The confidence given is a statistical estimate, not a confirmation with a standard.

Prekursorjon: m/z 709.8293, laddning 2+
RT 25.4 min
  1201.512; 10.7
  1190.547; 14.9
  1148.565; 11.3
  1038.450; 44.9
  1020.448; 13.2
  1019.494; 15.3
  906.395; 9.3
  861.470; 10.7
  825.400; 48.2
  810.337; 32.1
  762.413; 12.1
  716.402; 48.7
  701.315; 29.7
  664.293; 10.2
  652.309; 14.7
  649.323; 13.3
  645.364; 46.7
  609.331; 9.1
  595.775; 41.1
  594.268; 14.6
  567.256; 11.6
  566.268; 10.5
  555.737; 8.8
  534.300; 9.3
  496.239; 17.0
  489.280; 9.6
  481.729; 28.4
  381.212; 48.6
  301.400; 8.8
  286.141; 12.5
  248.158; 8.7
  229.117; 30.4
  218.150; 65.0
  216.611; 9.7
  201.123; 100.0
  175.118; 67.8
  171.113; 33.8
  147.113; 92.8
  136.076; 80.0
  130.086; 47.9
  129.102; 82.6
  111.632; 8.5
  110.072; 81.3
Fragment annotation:
147.113	y1
218.150	y2
381.212	y3
496.239	y4
609.331	y5
825.400	y7
481.729	y8^2+
1019.494	y9
567.256	y10^2+
1190.547	y11
595.775	y11^2+
652.309	y12^2+
229.117	b2
286.141	b3
594.268	b6
810.337	b8
1038.450	b10
1201.512	b11
129.102	y1-H2O
130.086	y1-NH3
906.395	b9-NH3
1020.448	b10-H2O
201.123	a2
566.268	a6
701.315	parent-NH3^2+
171.113	internal-LG
110.072	imm. H
136.076	imm. Y
Candidates:
1. DLGNGHSEIDYAK, probability 0.99
Modifications: none; Chemical formula: C60H91N17O23; Calculated monoisotopic mass: 1417.6474 Da; Precursor mass error: -2.3 ppm; Explained intensity: 79%; Backbone bonds with an ion: 11 of 12; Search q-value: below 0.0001; Protein: Dioxygenase hydroxylase component alpha subunit (FRAAL3402, Q0RKB2); Measured neutral mass: 1417.644 Da; Order not fixed by the main ion series: S7-E8

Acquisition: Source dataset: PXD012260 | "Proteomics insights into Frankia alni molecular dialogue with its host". The material is from Frankia alni ACN14a. Conditions of this sample: strain: ACN14a. Enzyme used for proteolysis: trypsin. The instrument was Q Exactive.